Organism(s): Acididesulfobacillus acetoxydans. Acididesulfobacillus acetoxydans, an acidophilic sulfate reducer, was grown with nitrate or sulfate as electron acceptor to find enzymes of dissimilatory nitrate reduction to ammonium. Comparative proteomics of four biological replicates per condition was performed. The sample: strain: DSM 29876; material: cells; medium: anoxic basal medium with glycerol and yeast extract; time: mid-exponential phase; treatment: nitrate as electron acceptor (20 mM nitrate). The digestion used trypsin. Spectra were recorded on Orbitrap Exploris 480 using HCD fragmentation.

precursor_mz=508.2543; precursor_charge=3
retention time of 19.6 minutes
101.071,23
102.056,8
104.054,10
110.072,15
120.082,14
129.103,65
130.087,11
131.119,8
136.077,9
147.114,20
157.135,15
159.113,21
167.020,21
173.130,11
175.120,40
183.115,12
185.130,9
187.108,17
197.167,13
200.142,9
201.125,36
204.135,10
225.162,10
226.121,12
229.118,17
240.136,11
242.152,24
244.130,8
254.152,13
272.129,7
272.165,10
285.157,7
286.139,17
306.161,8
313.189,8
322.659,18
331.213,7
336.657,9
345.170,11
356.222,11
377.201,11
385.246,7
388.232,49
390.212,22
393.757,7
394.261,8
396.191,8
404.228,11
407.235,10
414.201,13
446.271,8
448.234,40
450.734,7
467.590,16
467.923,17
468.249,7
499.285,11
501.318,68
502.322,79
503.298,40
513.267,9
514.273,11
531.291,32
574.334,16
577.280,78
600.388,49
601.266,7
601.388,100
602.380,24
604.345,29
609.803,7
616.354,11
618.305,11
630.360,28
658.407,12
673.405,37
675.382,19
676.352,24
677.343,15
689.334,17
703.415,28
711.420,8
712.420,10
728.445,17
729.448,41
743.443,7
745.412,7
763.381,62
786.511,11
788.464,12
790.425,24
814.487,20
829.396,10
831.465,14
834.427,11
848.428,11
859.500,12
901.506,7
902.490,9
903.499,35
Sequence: M[+15.9949]KDLNAASVEAAMR, almost certain
Elemental formula: C61H107N19O22S2; Calculated mass: 1521.7279 Da; Precursor error: +8.6 ppm; Bonds covered: 8 of 13; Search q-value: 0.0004; Protein match: Large ribosomal subunit protein uL11 (rplK, A0A8S0W6S9); Residues: 113-126; Species: Acididesulfobacillus acetoxydans; Stretches of unproven order: M1-A6
Explained peaks:
577.280  y5
763.381  y7
175.120  y1
448.234  y4
676.352  y6
689.334  b6
834.427  y8
345.170  b6 2+
377.201  y3
104.054  Imm-M
829.396  b8-H2O
336.657  b6-NH3 2+
306.161  y2
102.056  Imm-E
601.266  b5-NH3
Looks chimeric with: GDLQVIGGVR (2+), giving b3 286.139, y3 331.213, y4 388.232, b4 414.201, y5 501.318, b5 513.267, y6 600.388, y7 728.445